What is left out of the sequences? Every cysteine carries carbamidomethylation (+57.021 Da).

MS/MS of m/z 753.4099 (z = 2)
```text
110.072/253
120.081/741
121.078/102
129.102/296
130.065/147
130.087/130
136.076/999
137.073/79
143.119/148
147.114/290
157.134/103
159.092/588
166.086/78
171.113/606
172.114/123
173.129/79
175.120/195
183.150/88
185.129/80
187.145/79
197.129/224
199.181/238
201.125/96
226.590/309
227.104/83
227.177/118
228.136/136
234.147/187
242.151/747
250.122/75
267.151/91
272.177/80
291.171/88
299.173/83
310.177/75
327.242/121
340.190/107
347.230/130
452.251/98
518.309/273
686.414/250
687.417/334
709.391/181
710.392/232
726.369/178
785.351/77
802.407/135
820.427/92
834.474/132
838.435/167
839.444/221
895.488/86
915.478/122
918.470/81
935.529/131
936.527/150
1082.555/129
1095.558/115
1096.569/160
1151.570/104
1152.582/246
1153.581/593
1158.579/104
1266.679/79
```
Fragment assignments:
y1 +K: 147.114
y2 +S: 234.147
y3 +L: 347.230
y6 +PEI: 686.414
y10: 1151.570
b2 +LG: 171.113
b3 +A: 242.151
y1-H2O: 129.102
y1-NH3: 130.087
a2: 143.119
GALG internal: 299.173
PEI internal: 340.190
Imm-F: 120.081
Sequence: LGALGCTFPEILSK [almost certain]
Mods: only the fixed ones; Calculated mass: 1504.7960 Da; Mass error: +6.2 ppm; Share of listed intensity explained: 30%; Bonds covered: 7 of 13; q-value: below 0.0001

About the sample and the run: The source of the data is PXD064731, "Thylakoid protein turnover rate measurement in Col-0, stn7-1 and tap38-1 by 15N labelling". Organism: Arabidopsis thaliana. Experimental condition: strain: Col-0; genotype: wild type; treatment: 15N metabolic labelling. The proteins underwent trypsin digestion. MS2 spectra: HCD, acquired on Orbitrap Exploris 240.